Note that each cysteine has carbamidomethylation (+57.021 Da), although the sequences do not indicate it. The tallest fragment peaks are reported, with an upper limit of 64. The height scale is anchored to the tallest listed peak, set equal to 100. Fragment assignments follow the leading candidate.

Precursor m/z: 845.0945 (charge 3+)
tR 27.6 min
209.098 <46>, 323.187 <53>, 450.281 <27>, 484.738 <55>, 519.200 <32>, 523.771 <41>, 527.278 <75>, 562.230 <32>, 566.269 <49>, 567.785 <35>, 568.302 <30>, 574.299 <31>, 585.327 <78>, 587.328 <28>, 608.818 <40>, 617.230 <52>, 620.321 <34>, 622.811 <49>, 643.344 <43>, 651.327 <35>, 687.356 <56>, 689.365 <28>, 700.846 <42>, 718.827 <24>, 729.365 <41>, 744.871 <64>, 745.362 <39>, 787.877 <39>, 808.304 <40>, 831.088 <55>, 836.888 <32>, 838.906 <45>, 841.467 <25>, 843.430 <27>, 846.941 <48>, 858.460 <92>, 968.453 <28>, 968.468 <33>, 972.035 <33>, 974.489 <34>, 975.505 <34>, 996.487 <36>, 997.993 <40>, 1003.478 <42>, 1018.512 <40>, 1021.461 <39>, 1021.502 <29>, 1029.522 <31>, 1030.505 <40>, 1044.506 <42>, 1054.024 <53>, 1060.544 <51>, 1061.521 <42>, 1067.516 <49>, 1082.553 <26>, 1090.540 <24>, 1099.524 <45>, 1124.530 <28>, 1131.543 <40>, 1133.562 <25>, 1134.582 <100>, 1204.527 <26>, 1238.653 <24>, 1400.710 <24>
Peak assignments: 209.098 b2+ | 450.281 b4+ | 484.738 b8++ | 519.200 internal PYEE | 523.771 y10++ | 568.302 y6-H2O+ | 622.811 b10++ | 651.327 b11++ | 687.356 y7+ | 700.846 b12++ | 787.877 b14++ | 838.906 y16-H2O++ | 858.460 y8+ | 968.468 b8+ | 974.489 b17++ | 1029.522 y10-NH3+ | 1044.506 b19-H2O++ | 1133.562 y11+ | 1400.710 b12+
Plausible peptides:
1) AHLKPYEEIYGVSSTK(+43.01)TSAPSPK - unlikely
2) AHLKPYEEIYGVSSTKTSAPSPK(+43.01) - unlikely
Positional isomers that this scan does not fully resolve.
Measured neutral mass: 2532.262 Da

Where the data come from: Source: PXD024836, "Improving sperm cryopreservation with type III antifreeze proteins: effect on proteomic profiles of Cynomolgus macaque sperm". Sample details: organism: Macaca fascicularis; material: sperm. Proteins were subjected to digestion with trypsin. The spectra were recorded on timsTOF Pro.